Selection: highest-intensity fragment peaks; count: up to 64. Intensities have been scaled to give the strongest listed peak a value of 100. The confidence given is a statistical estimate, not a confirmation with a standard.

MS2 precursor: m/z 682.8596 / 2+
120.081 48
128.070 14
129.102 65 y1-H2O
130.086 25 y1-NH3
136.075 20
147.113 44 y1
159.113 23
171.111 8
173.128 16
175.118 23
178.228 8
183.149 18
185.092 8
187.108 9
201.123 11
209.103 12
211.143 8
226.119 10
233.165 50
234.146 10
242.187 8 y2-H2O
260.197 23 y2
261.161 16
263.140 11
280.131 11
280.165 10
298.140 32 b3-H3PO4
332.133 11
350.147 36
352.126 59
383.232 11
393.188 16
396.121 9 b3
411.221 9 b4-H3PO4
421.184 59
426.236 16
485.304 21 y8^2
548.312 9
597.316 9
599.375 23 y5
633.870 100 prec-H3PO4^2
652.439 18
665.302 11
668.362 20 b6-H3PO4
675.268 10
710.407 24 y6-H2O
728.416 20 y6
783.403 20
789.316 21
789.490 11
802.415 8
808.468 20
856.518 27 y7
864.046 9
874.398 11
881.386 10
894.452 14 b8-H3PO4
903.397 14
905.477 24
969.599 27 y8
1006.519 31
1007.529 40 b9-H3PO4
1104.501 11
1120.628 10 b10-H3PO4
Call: S(ph)LDIKEPEILK
Match probability: 0.99
PTMs: phosphorylation on S1
Elemental formula: C58H102N13O22P
Calculated monoisotopic mass: 1363.7000 Da
Share of listed intensity explained: 40%
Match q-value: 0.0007
From protein: Testis-expressed protein 2 (Tex2, Q6ZPJ0)
Species: Mus musculus

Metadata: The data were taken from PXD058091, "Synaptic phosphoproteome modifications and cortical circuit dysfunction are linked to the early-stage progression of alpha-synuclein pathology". Taxonomy: Mus musculus. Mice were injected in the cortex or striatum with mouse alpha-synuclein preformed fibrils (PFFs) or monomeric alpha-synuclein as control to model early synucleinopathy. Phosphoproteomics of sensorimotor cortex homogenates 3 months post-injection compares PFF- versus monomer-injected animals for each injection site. Experimental condition: strain: C57; material: sensorimotor cortex homogenate; treatment: alpha-synuclein preformed fibrils; time: 3 months post-injection; extract: phosphopeptide enrichment (PolyMAC). Digestion: trypsin. Spectra were acquired by HCD fragmentation; the instrument was Orbitrap Fusion Lumos.